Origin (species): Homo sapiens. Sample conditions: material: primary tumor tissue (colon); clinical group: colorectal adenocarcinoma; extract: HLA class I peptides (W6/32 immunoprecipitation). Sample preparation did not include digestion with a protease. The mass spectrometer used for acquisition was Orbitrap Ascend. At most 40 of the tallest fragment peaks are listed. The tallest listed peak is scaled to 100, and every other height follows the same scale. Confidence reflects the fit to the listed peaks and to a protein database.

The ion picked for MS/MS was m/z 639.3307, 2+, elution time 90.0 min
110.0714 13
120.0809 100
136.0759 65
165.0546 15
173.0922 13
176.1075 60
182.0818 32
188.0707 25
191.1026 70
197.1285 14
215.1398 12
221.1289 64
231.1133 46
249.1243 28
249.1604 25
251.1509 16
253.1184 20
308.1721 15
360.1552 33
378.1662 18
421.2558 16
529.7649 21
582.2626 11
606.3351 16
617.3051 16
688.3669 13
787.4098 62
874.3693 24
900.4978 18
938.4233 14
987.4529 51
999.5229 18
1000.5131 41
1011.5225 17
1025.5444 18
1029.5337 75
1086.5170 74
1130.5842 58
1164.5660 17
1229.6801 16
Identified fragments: 182.0818 y(1), 253.1184 y(2), 617.3051 y(5), 787.4098 y(7), 900.4978 y(8), 1029.5337 y(9), 1130.5842 y(10), 249.1243 b(2), 378.1662 b(3), 1025.5444 b(9), 1011.5225 y(9)-H2O, 231.1133 b(2)-H2O, 360.1552 b(3)-H2O, 221.1289 a(2), 251.1509 IH internal, 308.1721 GIH internal, 421.2558 IGIH internal, 110.0714 imm. H, 120.0809 imm. F, 136.0759 imm. Y
Peptide matches:
#1 FTEIGIHLNAY - 0.99
PTMs: none | Chemical formula: C60H88N14O17 | Calculated monoisotopic mass: 1276.6452 Da | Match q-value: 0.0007 | From protein: Interferon-induced GTP-binding protein Mx2 (MX2, P20592) | Species: Homo sapiens | Stretches of unproven order: G5-I6, H7-N9